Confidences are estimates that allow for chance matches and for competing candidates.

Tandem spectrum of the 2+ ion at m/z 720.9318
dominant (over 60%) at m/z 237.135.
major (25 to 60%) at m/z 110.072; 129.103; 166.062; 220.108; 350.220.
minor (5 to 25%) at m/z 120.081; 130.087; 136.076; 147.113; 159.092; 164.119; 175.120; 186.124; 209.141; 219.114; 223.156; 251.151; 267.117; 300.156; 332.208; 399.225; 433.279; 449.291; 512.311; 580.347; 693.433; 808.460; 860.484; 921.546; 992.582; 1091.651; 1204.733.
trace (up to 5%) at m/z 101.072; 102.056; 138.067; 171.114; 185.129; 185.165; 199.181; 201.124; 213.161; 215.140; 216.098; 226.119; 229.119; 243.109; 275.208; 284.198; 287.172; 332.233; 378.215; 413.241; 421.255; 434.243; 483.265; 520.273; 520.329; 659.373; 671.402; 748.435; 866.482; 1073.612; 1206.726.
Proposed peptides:
1. VHLVAIDIFTGKK - 0.99
Modified residues: none
Molecular formula: C68H113N17O17
Monoisotopic mass: 1439.8500 Da
Precursor error: -0.7 ppm
Matched intensity: 74%
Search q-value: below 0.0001
Species: Neurospora crassa
Order taken from the database: none
Fragment matches: 110.072 -> imm H; 120.081 -> imm F; 129.103 -> y1-H2O; 130.087 -> y1-NH3; 147.113 -> y1; 171.114 -> internal VA; 185.129 -> internal AI; 185.165 -> internal LV-CO; 186.124 -> internal GK; 201.124 -> internal ID-CO; 209.141 -> a2; 213.161 -> internal LV; 223.156 -> internal HL-CO; 229.119 -> internal ID; 237.135 -> b2; 251.151 -> internal HL; 275.208 -> y2; 284.198 -> internal LVA; 287.172 -> internal TGK; 300.156 -> internal AID; 332.208 -> b3-H2O; 332.233 -> y3; 350.220 -> b3; 399.225 -> internal VAID; 413.241 -> internal AIDI; 421.255 -> internal HLVA; 433.279 -> y4; 434.243 -> internal FTGK; 449.291 -> b4; 520.329 -> b5; 580.347 -> y5; 671.402 -> y12++; 693.433 -> y6; 748.435 -> b7; 808.460 -> y7; 921.546 -> y8; 992.582 -> y9; 1091.651 -> y10; 1204.733 -> y11

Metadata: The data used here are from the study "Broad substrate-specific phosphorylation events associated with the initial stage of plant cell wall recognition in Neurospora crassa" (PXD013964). Organism: Neurospora crassa. The peptides result from digestion with trypsin. These spectra were measured on Q Exactive.